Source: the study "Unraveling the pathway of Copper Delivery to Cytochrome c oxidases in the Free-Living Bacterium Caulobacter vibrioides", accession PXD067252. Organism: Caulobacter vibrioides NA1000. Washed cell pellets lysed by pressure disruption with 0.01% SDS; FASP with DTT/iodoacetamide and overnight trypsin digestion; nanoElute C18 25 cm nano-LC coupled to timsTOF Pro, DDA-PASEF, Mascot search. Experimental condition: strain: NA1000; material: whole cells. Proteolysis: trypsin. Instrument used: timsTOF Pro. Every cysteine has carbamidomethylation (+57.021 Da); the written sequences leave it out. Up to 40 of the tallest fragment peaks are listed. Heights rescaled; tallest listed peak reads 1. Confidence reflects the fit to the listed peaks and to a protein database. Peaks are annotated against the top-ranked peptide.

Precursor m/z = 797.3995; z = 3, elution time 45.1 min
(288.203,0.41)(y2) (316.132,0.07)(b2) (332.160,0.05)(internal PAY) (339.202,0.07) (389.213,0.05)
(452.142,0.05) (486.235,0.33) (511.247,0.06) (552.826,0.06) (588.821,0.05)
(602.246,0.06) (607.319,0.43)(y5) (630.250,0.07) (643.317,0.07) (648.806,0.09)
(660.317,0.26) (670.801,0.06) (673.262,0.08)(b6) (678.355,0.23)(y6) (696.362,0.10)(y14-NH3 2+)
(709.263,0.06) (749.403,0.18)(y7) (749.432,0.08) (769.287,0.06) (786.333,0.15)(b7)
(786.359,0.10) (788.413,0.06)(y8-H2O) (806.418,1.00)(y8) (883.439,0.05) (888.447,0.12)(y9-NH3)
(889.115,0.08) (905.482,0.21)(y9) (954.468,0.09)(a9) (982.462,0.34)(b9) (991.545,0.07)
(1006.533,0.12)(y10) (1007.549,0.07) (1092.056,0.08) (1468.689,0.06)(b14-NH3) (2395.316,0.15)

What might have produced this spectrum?
WEGNADLPVPAYATVGAAGFDLR [0.99]

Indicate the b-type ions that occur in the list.
b2, b6, b7 and b9.

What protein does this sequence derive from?
Deoxyuridine 5'-triphosphate nucleotidohydrolase (dut, B8GVZ0), residues 15 to 37.

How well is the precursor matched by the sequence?
A theoretical m/z of 797.3974 puts the error at +2.7 ppm.